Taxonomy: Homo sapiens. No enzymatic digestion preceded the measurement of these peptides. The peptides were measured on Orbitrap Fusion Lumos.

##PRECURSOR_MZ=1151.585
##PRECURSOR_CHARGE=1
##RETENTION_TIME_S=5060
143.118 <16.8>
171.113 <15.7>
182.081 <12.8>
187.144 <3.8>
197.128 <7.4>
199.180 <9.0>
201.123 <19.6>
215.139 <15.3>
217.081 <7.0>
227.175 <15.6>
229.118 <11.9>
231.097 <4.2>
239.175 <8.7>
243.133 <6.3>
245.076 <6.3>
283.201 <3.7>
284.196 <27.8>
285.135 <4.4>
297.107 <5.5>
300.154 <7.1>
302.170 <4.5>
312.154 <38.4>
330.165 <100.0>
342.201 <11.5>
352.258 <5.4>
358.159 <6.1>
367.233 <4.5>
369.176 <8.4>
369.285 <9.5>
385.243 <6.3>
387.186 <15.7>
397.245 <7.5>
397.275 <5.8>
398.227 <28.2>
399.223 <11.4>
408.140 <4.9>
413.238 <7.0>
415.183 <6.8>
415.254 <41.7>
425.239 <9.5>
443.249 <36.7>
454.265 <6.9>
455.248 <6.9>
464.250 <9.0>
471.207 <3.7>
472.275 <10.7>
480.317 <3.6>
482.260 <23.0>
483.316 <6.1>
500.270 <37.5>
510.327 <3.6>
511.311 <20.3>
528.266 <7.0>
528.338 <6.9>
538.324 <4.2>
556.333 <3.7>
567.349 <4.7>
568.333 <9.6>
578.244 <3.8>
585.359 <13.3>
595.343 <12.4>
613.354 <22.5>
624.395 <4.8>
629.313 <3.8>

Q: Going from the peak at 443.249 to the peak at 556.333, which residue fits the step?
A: A residue mass of 113.084, that of leucine or isoleucine (L/I), matches the observed gap of 113.084.

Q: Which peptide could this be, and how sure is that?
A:
#1 LTDILGIEDY, 0.99

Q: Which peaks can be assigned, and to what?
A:
182.081 → y1
297.107 → y2
215.139 → b2
330.165 → b3
443.249 → b4
556.333 → b5
613.354 → b6
408.140 → y3-H2O
578.244 → y5-H2O
538.324 → b5-H2O
595.343 → b6-H2O
187.144 → a2
302.170 → a3
415.254 → a4
528.338 → a5
585.359 → a6
284.196 → internal-ILG
300.154 → internal-GIE
342.201 → internal-DIL
358.159 → internal-IED
399.223 → internal-DILG
413.238 → internal-LGIE
415.183 → internal-GIED

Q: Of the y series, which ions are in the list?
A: y1 and y2.

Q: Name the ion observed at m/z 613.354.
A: The peak at m/z 613.354 belongs to b6, i.e. the first 6 residues (LTDILG), charge 1+.

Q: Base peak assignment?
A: Peak at m/z 330.165, assigned b3: the first 3 residues (LTD), charge 1+.